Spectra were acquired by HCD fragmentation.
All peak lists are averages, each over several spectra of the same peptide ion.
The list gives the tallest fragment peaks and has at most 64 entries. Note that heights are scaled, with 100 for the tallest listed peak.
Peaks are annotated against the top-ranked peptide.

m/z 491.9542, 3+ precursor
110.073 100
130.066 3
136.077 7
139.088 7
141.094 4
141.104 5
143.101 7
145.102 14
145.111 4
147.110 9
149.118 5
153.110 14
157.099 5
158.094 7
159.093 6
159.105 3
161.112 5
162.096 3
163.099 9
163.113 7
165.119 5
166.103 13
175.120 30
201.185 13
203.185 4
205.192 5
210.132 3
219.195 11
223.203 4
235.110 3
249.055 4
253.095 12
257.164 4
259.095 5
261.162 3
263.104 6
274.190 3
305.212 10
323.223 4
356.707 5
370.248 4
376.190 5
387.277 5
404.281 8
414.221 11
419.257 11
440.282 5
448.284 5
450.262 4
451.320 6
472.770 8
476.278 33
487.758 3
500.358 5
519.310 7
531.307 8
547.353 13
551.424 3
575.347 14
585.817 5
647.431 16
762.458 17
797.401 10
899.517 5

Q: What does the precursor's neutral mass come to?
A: It is 1472.841 Da, since (m/z − 1.00728) × 3 gives that value.

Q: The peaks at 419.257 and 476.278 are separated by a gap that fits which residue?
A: Gap of 57.021 observed, consistent with residue mass 57.021 for glycine (G).

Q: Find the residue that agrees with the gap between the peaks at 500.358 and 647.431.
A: Subtraction gives 147.073, which matches the residue mass of phenylalanine (F) (147.068).

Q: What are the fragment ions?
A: 175.120: y1; 274.190: y2; 387.277: y3; 500.358: y4; 647.431: y5; 762.458: y6; 899.517: y7; 450.262: y7^2+; 419.257: b1; 476.278: b2; 575.347: b3; 356.707: b4^2+; 414.221: b5^2+; 487.758: b6^2+; 158.094: y1-NH3; 257.164: y2-NH3; 370.248: y3-NH3; 519.310: y9-H2O^2+; 448.284: a2; 547.353: a3; 157.099: int. GV; 235.110: int. DF-CO; 253.095: int. HD; 261.162: int. FI; 263.104: int. DF; 376.190: int. DFI; 110.073: Imm-H; 305.212: tag ion

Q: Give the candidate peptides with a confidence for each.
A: [iTRAQ8plex]-NGVHDFILVR [firm]